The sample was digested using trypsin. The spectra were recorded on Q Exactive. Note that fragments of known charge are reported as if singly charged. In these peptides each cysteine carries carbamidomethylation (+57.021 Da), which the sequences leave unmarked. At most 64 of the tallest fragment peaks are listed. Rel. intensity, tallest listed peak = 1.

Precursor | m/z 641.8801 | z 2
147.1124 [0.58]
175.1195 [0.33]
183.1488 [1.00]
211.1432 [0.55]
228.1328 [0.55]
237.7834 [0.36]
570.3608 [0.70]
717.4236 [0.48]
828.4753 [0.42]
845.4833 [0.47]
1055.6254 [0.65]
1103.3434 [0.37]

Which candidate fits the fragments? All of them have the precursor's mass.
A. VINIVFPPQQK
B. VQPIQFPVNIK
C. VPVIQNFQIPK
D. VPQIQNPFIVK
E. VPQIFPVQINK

Answer: B
The counts of b and y ions that match are 1 for A, 6 for B, 1 for C, 3 for D and 2 for E.

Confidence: near certain, 99%
Peak annotations: 147.11 y1, 570.36 y5, 717.42 y6, 845.48 y7, 1055.63 y9, 228.13 b2, 183.15 int(PI-CO), 211.14 int(PI)